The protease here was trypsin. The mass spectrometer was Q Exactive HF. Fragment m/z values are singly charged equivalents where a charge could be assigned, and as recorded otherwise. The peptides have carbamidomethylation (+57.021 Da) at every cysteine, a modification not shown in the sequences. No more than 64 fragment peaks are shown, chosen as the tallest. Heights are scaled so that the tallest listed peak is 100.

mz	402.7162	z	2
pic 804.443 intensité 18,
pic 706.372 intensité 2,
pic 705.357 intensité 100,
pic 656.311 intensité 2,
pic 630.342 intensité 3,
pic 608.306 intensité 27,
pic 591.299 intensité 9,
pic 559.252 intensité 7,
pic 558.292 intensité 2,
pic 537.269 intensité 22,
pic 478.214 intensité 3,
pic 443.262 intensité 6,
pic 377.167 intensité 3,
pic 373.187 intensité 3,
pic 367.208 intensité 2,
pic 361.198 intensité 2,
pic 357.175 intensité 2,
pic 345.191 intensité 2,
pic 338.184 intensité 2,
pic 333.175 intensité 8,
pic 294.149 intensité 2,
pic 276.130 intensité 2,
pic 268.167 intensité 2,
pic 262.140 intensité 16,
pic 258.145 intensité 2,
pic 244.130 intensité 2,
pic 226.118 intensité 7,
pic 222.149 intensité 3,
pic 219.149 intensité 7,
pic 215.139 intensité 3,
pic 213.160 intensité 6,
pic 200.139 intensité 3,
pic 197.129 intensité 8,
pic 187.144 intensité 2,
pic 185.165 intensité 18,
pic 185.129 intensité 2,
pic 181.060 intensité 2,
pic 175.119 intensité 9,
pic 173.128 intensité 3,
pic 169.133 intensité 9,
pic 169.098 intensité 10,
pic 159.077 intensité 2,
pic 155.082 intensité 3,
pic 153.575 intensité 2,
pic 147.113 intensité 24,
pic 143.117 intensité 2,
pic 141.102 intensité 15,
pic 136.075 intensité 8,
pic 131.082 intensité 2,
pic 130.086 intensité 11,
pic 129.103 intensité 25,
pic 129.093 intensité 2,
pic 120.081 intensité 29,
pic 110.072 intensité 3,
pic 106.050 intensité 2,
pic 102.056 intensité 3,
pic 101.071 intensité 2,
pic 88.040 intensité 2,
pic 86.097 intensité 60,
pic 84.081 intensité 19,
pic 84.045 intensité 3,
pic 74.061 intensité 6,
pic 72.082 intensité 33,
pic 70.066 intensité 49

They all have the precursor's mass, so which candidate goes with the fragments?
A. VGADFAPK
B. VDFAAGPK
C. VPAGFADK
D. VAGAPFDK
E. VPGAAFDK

C
b and y ions that find a matching peak: 2 for A, 3 for B, 8 for C, 3 for D and 5 for E.

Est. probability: 0.99
Identified fragments: y7 = 705.357, imm. P = 70.066, imm. V = 72.082, imm. F = 120.081, y6 = 608.306, y1-H2O = 129.103, y1 = 147.113, y5 = 537.269, imm. K-NH3 = 84.081, y2 = 262.140, int. PA-CO = 141.102, y1-NH3 = 130.086, int. PA = 169.098, a2 = 169.133, y3 = 333.175, b2 = 197.129, int. PAG = 226.118, int. PAGFAD = 559.252, int. PAGF = 373.187, y2-H2O = 244.130, b3 = 268.167, imm. D = 88.040